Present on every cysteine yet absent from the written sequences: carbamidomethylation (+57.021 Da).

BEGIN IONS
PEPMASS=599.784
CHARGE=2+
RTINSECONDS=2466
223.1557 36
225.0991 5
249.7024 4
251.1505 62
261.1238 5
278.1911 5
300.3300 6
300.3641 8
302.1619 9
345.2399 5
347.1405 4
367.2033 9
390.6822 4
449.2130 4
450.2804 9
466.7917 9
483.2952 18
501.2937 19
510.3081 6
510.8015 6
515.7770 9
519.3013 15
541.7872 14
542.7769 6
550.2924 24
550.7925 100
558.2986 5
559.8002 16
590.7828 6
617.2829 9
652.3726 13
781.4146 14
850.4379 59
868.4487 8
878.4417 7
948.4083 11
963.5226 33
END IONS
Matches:
1) HLS(+79.97)ETALGER(+6.02), probability 99%
Modified residues: phosphorylation on S3 and a heavy SILAC label on R10; Explained intensity: 59%; Backbone bonds with an ion: 4 of 9; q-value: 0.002; Source protein: KAT8 regulatory NSL complex subunit 1-like protein (KANSL1L, A0AUZ9); Position in protein: 712-721; Observed mass: 1197.553 Da
Interpreted peaks: 223.16 (a(2)); 251.15 (b(2)); 367.20 (y(3)); 449.21 (b(4)-H3PO4); 550.79 (precursor-H3PO4²⁺); 652.37 (y(6)); 781.41 (y(7)); 850.44 (y(8)-H3PO4); 948.41 (y(8)); 963.52 (y(9)-H3PO4)

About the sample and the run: The sample comes from Homo sapiens. Sample details: strain: Jurkat (CD22BBz CAR clone) co-incubated with NALM6; material: cells; time: 15 min co-incubation; extract: phosphopeptides (TiO2 and Fe-NTA enrichment); fraction: high pH fraction 11. The enzyme used for digestion was trypsin. Recorded with HCD fragmentation (instrument: Q Exactive HF-X).